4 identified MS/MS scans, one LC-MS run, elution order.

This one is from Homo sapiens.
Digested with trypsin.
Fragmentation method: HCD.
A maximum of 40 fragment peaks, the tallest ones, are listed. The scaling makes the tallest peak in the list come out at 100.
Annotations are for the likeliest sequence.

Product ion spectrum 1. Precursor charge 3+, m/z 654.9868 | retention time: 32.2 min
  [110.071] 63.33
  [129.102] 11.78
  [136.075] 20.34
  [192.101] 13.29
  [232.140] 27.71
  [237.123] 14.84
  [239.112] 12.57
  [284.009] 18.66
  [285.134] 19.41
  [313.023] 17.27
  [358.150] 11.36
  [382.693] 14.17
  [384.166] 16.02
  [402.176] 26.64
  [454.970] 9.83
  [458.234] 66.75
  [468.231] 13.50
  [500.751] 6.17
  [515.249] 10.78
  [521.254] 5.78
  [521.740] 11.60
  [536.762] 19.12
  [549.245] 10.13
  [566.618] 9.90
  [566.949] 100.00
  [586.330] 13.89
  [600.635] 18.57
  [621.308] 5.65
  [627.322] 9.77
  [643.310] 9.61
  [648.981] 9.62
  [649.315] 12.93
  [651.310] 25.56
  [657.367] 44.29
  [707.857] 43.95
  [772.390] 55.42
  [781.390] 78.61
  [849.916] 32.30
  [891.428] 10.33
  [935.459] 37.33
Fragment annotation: 232.140 -> y_2+ +GR | 458.234 -> y_4+ +PQ(+0.98) | 586.330 -> y_5+ +K | 657.367 -> y_6+ +A | 772.390 -> y_7+ +D | 935.459 -> y_8+ +Y | 468.231 -> y_8++ | 536.762 -> y_9++ +H | 651.310 -> y_11++ +TQ | 707.857 -> y_12++ +L | 781.390 -> y_13++ +F | 849.916 -> y_14++ +H | 566.949 -> y_14+++ | 600.635 -> y_15+++ +T | 402.176 -> b_3+ +YTH | 549.245 -> b_4+ +F | 891.428 -> b_7+ +LTQ | 384.166 -> b_3-H2O+ | 237.123 -> a_2+ | 648.981 -> precursor-H2O+++ | 649.315 -> precursor-NH3+++ | 239.112 -> int. TH | 285.134 -> int. HF | 110.071 -> immonium H | 136.075 -> immonium Y
Matches:
#1 YTHFLTQHYDAKPQ(+0.98)GR (secure)
Chemical formula: C89H127N25O26; Precursor neutral mass: 1961.939 Da; Order not shown by the fragments: T6-Q7, P13-Q14, G15-R16

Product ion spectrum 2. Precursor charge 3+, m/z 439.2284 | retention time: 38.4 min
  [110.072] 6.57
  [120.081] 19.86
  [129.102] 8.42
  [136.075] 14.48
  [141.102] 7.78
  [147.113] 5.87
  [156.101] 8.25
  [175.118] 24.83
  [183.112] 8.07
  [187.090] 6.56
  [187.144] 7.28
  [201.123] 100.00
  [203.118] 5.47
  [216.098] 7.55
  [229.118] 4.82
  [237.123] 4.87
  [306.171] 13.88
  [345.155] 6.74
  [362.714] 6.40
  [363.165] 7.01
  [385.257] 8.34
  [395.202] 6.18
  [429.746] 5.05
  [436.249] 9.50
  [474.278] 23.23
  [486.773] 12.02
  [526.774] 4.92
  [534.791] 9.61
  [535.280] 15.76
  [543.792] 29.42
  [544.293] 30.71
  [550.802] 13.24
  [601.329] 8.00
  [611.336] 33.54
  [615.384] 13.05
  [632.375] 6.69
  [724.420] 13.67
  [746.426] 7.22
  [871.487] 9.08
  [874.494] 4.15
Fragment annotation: 175.118 -> y_1+ +R | 474.278 -> y_4+ +GNK | 611.336 -> y_5+ +H | 306.171 -> y_5++ | 724.420 -> y_6+ +I | 362.714 -> y_6++ | 871.487 -> y_7+ +F | 436.249 -> y_7++ | 486.773 -> y_8++ +T | 229.118 -> b_2+ +DI | 535.280 -> y_9-H2O++ | 201.123 -> a_2+ | 110.072 -> immonium H | 120.081 -> immonium F
Matches:
#1 DIN(+0.98)TFIHGNKR (secure)
Chemical formula: C57H90N18O18; Precursor neutral mass: 1314.663 Da; Order not shown by the fragments: D1-I2, G8-K10

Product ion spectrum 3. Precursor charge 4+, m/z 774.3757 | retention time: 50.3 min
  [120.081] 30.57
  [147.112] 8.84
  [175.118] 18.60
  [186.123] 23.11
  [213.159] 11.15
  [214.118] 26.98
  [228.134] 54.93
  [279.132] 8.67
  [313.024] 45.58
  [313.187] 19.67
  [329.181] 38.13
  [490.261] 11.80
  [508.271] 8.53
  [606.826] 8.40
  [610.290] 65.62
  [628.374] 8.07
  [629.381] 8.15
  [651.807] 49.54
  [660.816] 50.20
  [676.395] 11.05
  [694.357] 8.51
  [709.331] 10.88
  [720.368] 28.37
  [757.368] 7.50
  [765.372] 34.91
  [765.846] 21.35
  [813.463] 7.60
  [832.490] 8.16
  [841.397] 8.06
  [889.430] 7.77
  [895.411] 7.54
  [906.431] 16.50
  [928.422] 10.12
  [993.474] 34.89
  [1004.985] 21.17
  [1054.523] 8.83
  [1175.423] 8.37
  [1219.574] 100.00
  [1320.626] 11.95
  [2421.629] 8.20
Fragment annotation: 175.118 -> y_1+ +R | 490.261 -> y_4+ +ESV | 720.368 -> y_6+ +MV | 993.474 -> y_8+ +SW | 610.290 -> y_10++ +PE | 660.816 -> y_11++ +T | 1219.574 -> b_10+ | 1320.626 -> b_11+ +T | 651.807 -> y_11-H2O++ | 765.372 -> y_13-H2O++ | 228.134 -> int. LN | 329.181 -> int. TLN | 120.081 -> immonium F
Matches:
#1 (+43.01)-FLDMPQSPLFTLNLNTPESWMVESVR (probable)
Chemical formula: C139H212N34O42S2; Precursor neutral mass: 3093.474 Da; Order not shown by the fragments: F1-F10, L12-N15, P17-E18, S19-W20, M21-V22, E23-V25

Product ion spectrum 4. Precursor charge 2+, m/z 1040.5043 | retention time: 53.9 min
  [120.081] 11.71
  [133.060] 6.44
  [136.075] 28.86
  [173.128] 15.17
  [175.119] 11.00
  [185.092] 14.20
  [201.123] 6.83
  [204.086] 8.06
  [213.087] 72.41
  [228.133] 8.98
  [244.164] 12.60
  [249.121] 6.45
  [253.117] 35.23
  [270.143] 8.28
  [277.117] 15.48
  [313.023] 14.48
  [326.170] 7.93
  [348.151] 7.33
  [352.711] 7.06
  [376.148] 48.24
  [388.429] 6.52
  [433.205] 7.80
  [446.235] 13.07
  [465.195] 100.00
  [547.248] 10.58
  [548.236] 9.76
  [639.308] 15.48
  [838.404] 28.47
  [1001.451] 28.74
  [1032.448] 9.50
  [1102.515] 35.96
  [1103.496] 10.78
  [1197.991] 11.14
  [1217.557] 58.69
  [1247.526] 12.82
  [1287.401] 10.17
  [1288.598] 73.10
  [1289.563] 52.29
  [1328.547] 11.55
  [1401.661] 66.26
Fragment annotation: 175.119 -> y_1+ +R | 639.308 -> y_5+ | 838.404 -> y_7+ +AQ | 1102.515 -> y_9+ +TY | 1217.557 -> y_10+ +D | 1401.661 -> y_12+ +LA | 201.123 -> b_2+ +TV | 270.143 -> b_3-H2O+ | 433.205 -> b_4-H2O+ | 547.248 -> b_5-H2O+ | 548.236 -> b_5-NH3+ | 173.128 -> a_2+ | 228.133 -> int. NI | 249.121 -> int. EF-CO | 277.117 -> int. EF | 465.195 -> int. TEFS | 120.081 -> immonium F | 136.075 -> immonium Y
Matches:
#1 TVSYNILADTYAQTEFSR isolated at M+1 (probable)
Chemical formula: C92H139N23O32; Precursor neutral mass: 2078.994 Da (M+1 peak); Order not shown by the fragments: T1-V2, S3-I6, L7-A8, T10-Y11, A12-Q13, T14-S17